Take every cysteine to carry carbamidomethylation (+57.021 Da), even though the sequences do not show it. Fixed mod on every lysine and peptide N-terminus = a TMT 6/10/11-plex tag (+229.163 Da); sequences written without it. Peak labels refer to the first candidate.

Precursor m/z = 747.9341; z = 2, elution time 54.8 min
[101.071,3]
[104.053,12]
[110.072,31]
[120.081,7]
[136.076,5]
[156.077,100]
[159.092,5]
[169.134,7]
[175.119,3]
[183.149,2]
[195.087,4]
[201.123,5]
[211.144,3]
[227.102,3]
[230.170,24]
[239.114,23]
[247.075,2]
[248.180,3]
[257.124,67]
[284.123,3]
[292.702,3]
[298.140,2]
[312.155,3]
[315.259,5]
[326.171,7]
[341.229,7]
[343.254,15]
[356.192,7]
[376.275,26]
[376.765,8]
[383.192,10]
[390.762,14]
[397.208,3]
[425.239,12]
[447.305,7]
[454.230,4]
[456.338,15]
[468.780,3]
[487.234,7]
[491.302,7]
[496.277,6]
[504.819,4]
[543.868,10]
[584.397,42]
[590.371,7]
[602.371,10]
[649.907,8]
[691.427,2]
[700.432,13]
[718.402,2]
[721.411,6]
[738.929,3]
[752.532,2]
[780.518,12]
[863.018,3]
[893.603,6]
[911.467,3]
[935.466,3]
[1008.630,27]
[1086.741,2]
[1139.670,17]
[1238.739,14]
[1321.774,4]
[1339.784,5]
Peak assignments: y1 +H at 156.077; y2 +T at 257.124; y3 +V at 356.192; y4 +M at 487.234; y8 at 911.467; b1 +L at 343.254; b2 +I at 456.338; b3 +Q at 584.397; b5 +PV at 780.518; b6 +L at 893.603; b7 +D at 1008.630; b8 +M at 1139.670; b9 +V at 1238.739; b10 +T at 1339.784; y2-H2O at 239.114; b10-H2O at 1321.774; a1 at 315.259; p-H2O++ at 738.929; int VT at 201.123; int DM at 247.075; int PVLD at 425.239; Q immonium at 101.071; M immonium at 104.053; H immonium at 110.072; intact tag at 230.170
Sequence: LIQPVLDMVTH - 0.99
Chemical formula: C65[13C]4H116N15[15N]O18S; Precursor mass error: +3.9 ppm; Explained intensity: 66%; Cleavages seen: 9 of 10; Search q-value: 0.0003; Observed mass: 1493.854 Da; Order not fixed by the main ion series: P4-V5

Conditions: Taxon: Oceanidesulfovibrio marinus. Sample conditions: run type: fraction series; strain: CS1; material: cells. Digestion of the proteins employed trypsin. Tandem mass spectra were obtained on Q Exactive Plus by means of HCD fragmentation.